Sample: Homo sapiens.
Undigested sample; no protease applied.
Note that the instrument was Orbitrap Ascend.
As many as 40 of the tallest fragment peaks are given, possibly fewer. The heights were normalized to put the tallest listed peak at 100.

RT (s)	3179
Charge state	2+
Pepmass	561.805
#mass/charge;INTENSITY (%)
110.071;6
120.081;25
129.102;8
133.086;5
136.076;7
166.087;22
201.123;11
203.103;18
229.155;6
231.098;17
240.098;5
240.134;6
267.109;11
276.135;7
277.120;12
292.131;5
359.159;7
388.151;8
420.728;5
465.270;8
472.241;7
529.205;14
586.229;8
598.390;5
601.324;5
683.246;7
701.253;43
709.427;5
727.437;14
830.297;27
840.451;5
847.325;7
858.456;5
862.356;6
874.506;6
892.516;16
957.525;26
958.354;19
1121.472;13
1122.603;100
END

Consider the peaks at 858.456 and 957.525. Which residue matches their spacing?
The gap equals 99.069 and corresponds to valine (V), which has a residue mass of 99.068.

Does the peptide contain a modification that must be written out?
Nope.

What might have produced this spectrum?
TEEKLKEVF
How sure: very strong

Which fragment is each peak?
120.081 = immonium F; 166.087 = y1; 203.103 = a2; 231.098 = b2; 420.728 = b7-H2O++; 601.324 = b5; 840.451 = b7-H2O; 858.456 = b7; 874.506 = y7-H2O; 892.516 = y7; 957.525 = b8; 1122.603 = precursor
Likely interfering peptide: HEFDGDEQF [z=2] - 267.109 = b2; 529.205 = b4; 586.229 = b5; 701.253 = b6; 830.297 = b7; 958.354 = b8